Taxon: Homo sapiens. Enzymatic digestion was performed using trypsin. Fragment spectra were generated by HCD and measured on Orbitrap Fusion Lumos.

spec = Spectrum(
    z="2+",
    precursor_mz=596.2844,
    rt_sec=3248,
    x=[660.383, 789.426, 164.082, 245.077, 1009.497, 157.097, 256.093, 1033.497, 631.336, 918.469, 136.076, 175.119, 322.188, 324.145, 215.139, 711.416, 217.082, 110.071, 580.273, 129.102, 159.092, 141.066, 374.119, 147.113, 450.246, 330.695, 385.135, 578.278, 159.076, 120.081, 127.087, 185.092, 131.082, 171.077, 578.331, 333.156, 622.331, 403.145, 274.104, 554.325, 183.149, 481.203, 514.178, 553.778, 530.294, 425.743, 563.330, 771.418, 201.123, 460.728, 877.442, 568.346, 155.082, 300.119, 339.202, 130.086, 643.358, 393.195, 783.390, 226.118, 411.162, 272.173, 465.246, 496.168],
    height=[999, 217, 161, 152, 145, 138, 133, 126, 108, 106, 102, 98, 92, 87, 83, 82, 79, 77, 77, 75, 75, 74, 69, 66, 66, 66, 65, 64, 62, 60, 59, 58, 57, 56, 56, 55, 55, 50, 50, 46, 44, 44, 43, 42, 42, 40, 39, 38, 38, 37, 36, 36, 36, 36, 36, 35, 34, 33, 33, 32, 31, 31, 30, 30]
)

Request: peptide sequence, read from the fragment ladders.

Charge 2+ and m/z 596.2844 put the neutral mass of the precursor at 1190.554 Da.

The y ions, taken from the C-terminus, build up from water plus a proton (19.018):
y1 175.119: +156.101 = R
y2 322.188: +147.069 = F
y3 450.246: +128.058 = Q
y4 563.330: +113.084 = L/I
y5 660.383: +97.053 = P
y6 789.426: +129.043 = E
y7 918.469: +129.043 = E
y8 1033.497: +115.028 = D
Beyond the last y ion, up to the whole peptide (MH+): 158.06 = tentatively A + S, or G + T, order unknown

b fragments, read from the N-terminus, starting with one proton (1.007):
b2 159.076: +158.069 = tentatively A + S, or G + T, order unknown
b3 274.104: +115.028 = D
b4 403.145: +129.041 = E

The steps fix [158.069 Da]DEEPLQFR, where a mass stands for residues that they leave open. Each L may be isoleucine.

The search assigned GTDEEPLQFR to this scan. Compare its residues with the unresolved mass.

- GT: calculated 158.069, observed 158.069
Whole peptide: calculated 1190.557 Da, measured 1190.554.

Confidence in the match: near certain
Explained peaks: 175.119: y1, 322.188: y2, 450.246: y3, 563.330: y4, 660.383: y5, 330.695: y5^2, 789.426: y6, 918.469: y7, 1033.497: y8, 159.076: b2, 274.104: b3, 403.145: b4, 643.358: y5-NH3, 771.418: y6-H2O, 141.066: b2-H2O, 256.093: b3-H2O, 385.135: b4-H2O, 514.178: b5-H2O, 131.082: a2, 217.082: int. TD, 245.077: int. DE, 339.202: int. PLQ, 374.119: int. DEE, 120.081: immonium F